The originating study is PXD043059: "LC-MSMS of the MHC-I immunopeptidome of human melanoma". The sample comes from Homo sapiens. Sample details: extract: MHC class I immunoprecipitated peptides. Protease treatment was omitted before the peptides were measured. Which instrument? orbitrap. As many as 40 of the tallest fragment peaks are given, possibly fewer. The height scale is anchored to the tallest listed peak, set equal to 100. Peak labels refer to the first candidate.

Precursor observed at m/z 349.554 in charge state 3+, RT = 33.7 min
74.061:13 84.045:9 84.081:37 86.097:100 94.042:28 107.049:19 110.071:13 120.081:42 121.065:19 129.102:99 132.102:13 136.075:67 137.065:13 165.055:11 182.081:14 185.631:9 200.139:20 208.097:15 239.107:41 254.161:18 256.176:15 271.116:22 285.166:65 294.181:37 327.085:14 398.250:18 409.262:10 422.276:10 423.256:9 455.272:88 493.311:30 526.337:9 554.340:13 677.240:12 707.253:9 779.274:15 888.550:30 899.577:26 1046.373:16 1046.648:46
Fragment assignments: 84.045 is Imm-Q-NH3, 84.081 is Imm-K-NH3, 86.097 is Imm-L/I, 120.081 is Imm-F, 285.166 is b2, 294.181 is y2, 398.250 is b3, 422.276 is y3, 455.272 is b4, 493.311 is y4, 554.340 is b5, 1046.648 is prec
Matches:
1. RQLGVAKKF [99%]
Mods: none; Theoretical neutral mass: 1045.6396 Da; Share of listed intensity explained: 45%; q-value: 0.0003; Source protein: Amidophosphoribosyltransferase (PPAT, Q06203); Species: Homo sapiens; Stretches of unproven order: R1-Q2, K8-F9